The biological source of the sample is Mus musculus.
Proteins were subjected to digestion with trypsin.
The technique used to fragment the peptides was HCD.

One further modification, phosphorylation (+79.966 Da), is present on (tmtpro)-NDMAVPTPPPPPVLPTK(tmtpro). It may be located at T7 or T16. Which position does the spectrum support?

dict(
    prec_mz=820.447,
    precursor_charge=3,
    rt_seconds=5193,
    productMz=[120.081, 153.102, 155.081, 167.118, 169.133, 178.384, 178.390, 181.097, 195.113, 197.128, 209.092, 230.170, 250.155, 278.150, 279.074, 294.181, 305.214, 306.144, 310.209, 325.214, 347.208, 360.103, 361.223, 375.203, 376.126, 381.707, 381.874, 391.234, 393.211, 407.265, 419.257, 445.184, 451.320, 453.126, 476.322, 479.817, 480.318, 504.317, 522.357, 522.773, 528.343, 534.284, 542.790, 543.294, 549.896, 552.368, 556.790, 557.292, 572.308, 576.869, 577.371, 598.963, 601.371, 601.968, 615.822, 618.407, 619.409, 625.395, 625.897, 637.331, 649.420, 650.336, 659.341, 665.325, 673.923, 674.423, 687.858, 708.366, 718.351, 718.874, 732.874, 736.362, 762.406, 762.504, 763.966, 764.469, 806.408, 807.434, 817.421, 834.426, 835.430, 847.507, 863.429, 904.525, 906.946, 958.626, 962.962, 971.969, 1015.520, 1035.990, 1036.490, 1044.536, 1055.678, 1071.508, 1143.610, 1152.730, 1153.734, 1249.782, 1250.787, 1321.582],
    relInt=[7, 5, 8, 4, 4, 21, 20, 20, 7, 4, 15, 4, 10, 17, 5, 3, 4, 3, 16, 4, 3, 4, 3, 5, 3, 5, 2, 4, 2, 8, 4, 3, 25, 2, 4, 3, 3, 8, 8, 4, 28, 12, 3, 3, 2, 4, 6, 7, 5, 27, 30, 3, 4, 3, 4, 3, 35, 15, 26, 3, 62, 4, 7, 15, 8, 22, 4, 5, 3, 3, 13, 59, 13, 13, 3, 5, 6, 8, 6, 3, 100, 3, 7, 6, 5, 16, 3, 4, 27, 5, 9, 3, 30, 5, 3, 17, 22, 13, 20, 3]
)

When tested against y7++ at 528.343, y3 at 649.420 and y7 at 1055.678, the placement at T7 holds and the placement at T16 does not. Assigned site T7: (tmtpro)-NDMAVPT(ph)PPPPPVLPTK(tmtpro).

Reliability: secure, 99%
Fragment matches: 167.118 int(PP-CO); 169.133 int(VP-CO); 195.113 int(PP); 197.128 int(VP); 279.074 int(PT(ph)); 294.181 int(PPV); 305.214 cleaved tag; 310.209 int(PVL); 325.214 y3++; 376.126 int(PT(ph)P); 391.234 int(PPPV); 407.265 int(PPVL); 419.257 b1; 451.320 y1; 479.817 y6++; 480.318 y6++ 13C; 504.317 int(PPPVL); 528.343 y7++; 534.284 b2; 552.368 y2; 576.869 y8++; 577.371 y8++ 13C; 601.371 int(PPPPVL); 625.395 y9++; 637.331 a3; 649.420 y3; 665.325 b3; 673.923 y10++; 708.366 a4; 718.351 b4-H2O; 736.362 b4; 762.504 y4; 763.966 y12-H3PO4++; 764.469 y12-H3PO4++ 13C; 807.434 a5; 817.421 b5-H2O; 835.430 b5; 958.626 y6; 1015.520 b7-H3PO4; 1055.678 y7; 1152.730 y8; 1153.734 y8 13C; 1249.782 y9; 1250.787 y9 13C